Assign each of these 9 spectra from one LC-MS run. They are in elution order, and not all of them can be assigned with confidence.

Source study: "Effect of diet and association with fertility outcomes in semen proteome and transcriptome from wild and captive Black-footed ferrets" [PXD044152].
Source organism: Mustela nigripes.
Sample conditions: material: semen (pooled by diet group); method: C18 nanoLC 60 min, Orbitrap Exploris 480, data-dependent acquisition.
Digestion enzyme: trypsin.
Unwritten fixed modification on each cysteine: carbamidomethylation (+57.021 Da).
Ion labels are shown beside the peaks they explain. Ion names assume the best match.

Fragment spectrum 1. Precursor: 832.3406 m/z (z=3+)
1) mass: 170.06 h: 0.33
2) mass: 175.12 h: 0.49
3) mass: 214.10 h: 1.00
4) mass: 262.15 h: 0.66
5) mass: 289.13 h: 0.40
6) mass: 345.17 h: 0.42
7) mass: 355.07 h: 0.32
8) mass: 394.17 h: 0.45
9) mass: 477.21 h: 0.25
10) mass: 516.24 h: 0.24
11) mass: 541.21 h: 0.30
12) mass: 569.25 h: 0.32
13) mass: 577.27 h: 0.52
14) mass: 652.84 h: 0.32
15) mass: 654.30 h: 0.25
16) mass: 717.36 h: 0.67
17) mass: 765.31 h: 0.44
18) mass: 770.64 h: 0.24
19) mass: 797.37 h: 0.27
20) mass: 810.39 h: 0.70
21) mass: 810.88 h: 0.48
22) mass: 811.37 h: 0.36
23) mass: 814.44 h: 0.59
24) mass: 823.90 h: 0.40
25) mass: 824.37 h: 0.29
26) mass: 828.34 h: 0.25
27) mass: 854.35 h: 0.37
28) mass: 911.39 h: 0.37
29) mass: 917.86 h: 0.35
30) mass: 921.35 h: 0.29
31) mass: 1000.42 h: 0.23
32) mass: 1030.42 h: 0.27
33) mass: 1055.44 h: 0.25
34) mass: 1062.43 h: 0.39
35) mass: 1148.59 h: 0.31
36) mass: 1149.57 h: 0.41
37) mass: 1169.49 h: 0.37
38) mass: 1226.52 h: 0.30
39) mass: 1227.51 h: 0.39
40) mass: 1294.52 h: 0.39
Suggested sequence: not identified
Observed mass: 2494.000 Da

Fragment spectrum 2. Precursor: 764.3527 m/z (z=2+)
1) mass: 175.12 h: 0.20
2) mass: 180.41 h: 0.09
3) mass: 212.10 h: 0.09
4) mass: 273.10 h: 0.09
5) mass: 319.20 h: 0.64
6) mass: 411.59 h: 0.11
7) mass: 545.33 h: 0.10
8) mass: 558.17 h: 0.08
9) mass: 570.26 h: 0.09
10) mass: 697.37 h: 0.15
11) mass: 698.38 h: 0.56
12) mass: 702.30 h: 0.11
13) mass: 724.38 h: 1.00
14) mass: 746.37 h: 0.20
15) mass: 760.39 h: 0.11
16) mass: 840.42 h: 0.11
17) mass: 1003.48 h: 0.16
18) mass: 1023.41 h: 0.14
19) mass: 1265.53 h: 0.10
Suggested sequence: no reliable match
Observed mass: 1526.691 Da

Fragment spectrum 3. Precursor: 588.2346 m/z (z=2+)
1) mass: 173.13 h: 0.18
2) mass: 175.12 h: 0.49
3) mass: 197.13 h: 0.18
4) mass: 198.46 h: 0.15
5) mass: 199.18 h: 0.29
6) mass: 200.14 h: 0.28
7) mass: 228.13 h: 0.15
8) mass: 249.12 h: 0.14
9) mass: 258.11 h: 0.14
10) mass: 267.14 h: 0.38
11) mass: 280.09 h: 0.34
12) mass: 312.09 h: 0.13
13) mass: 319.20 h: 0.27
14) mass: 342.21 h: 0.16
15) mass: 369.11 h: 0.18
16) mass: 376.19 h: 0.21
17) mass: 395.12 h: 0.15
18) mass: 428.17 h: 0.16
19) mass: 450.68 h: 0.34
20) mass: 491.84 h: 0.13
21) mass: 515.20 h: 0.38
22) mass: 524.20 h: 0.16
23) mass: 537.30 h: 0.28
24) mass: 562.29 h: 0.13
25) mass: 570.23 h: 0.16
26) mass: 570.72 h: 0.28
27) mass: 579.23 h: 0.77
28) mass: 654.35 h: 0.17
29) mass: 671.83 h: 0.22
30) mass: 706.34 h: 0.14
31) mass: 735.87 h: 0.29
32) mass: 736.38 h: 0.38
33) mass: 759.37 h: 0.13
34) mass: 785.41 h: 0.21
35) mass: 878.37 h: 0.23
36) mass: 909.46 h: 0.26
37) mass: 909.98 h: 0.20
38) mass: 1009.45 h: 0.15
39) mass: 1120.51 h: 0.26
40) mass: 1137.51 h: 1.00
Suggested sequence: no confident match
Observed mass: 1174.455 Da

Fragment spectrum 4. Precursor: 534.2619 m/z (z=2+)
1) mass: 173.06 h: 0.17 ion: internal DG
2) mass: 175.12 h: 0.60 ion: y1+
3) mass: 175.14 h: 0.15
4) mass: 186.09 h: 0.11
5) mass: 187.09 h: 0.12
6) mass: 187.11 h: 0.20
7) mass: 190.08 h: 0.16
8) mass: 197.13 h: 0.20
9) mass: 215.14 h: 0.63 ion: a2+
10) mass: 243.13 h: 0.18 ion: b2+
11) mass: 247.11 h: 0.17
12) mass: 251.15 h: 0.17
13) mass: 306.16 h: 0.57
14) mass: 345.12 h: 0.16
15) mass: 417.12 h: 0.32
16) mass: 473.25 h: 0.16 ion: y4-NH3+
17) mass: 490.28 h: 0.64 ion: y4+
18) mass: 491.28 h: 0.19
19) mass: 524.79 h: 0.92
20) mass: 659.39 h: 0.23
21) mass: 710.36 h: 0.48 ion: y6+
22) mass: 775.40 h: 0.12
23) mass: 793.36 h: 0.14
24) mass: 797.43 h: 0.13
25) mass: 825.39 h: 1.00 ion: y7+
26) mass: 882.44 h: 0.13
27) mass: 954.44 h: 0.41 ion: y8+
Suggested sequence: LEDGYPAFR
Reliability: highly likely, 95%
PTMs: none | Molecular formula: C49H70N12O15 | Intensity explained: 50% | Backbone bonds with an ion: 5 of 8 | Observed mass: 1066.509 Da

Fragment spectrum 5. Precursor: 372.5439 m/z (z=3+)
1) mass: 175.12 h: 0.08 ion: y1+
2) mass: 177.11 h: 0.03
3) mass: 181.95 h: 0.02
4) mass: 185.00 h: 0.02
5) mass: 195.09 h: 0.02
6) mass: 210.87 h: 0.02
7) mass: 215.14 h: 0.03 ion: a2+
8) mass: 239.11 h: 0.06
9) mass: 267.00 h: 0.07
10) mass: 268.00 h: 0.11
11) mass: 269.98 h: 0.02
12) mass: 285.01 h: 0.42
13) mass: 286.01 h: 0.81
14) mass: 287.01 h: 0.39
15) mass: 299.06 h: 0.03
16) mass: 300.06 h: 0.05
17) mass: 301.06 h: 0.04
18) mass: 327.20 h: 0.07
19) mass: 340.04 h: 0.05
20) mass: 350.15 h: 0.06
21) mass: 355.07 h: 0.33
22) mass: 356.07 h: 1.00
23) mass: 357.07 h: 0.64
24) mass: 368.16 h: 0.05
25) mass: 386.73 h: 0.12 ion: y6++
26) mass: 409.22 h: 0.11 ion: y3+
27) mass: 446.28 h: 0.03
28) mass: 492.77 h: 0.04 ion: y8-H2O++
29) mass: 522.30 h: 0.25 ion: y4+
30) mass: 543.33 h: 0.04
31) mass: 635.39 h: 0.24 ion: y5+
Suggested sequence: LETHIISFR
Reliability: highly likely, 90%
PTMs: none | Molecular formula: C51H82N14O14 | Intensity explained: 16% | Backbone bonds with an ion: 5 of 8 | Observed mass: 1114.610 Da

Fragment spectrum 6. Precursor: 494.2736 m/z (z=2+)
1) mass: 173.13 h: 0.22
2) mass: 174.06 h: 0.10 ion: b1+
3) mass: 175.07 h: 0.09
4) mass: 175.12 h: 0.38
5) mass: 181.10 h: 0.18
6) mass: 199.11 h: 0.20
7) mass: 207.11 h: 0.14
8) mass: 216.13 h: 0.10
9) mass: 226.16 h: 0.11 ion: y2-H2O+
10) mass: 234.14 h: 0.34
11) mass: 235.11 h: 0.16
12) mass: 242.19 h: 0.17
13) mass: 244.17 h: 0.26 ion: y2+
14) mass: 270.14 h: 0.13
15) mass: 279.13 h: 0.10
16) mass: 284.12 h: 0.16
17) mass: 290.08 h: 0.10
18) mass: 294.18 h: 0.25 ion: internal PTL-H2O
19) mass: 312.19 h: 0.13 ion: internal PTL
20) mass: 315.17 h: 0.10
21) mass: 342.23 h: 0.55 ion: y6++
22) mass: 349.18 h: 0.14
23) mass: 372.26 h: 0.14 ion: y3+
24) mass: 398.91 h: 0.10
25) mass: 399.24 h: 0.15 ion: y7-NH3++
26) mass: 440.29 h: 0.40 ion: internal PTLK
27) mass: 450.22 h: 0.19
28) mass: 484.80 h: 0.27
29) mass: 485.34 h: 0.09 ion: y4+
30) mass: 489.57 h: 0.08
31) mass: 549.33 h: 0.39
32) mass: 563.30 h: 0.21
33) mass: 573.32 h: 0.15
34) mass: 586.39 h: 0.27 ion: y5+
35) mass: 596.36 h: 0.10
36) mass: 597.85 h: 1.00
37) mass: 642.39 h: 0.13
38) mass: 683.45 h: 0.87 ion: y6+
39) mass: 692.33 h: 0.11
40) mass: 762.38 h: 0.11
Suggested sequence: (ac)-MMPTLKPK
Reliability: highly likely, 95%
PTMs: acetylation on the N-terminus | Molecular formula: C44H78N10O11S2 | Intensity explained: 37% | Backbone bonds with an ion: 6 of 7 | Observed mass: 986.533 Da

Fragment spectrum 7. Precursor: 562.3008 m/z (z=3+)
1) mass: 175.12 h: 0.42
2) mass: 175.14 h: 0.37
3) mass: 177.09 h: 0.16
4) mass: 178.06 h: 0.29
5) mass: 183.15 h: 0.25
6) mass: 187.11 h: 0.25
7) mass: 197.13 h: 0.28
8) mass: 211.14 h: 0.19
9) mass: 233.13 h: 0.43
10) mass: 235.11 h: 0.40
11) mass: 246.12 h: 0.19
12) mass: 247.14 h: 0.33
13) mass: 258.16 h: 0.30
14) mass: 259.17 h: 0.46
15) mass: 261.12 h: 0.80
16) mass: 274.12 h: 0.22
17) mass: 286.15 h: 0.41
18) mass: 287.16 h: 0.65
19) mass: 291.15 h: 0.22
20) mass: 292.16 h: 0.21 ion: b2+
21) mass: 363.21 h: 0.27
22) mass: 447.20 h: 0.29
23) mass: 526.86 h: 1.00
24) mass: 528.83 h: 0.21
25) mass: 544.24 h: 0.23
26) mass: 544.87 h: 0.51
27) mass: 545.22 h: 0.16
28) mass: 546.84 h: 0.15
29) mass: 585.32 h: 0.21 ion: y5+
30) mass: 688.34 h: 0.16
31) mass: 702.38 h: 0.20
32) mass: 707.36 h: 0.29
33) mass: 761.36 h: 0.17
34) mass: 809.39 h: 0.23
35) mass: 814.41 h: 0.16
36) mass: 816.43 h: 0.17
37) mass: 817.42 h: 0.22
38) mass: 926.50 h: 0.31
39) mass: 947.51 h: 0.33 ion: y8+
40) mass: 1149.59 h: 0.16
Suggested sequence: KYPYWPHKPIENL
Reliability: less likely, 35%
Observed mass: 1683.881 Da

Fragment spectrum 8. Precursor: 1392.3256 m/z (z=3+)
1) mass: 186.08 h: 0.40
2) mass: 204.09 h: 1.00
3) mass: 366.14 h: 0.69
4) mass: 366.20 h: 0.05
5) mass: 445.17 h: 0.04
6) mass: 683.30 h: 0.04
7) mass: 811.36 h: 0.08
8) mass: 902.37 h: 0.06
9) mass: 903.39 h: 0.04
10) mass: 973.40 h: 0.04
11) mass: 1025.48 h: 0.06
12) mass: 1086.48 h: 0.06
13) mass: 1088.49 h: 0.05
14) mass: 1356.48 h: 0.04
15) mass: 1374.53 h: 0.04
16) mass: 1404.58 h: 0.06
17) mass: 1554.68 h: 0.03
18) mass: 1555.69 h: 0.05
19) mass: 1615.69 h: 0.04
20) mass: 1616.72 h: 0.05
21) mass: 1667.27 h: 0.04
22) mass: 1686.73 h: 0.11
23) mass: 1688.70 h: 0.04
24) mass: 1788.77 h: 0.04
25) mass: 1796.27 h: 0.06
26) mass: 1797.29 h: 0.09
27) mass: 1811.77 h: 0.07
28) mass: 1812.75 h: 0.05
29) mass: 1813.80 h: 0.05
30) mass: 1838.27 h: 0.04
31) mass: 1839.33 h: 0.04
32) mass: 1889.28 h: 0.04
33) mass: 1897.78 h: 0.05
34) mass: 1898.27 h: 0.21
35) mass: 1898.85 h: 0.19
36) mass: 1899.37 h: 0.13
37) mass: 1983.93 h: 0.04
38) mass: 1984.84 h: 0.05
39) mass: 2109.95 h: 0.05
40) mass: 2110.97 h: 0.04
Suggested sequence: unassigned
Observed mass: 4173.955 Da

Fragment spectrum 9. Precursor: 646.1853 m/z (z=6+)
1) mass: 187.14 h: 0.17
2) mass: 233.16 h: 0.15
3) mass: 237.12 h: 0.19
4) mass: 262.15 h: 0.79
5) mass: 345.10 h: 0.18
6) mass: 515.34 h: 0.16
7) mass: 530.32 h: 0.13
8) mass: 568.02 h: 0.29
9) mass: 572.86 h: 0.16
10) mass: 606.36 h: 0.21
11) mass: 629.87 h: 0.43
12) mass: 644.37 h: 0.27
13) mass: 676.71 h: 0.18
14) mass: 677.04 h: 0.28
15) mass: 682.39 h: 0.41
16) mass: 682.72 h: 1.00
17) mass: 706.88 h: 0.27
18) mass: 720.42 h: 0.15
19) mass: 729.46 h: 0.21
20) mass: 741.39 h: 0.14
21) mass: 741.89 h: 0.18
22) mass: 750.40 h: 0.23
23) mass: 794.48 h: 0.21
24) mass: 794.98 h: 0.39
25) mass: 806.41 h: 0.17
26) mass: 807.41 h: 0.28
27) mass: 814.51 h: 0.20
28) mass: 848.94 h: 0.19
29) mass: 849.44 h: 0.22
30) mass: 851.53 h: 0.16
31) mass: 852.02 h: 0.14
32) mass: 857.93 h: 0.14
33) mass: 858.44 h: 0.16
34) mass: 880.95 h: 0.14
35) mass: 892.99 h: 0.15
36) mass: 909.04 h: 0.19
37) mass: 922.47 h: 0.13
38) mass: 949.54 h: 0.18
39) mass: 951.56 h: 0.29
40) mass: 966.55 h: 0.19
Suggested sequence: no peptide assigned
Observed mass: 3871.068 Da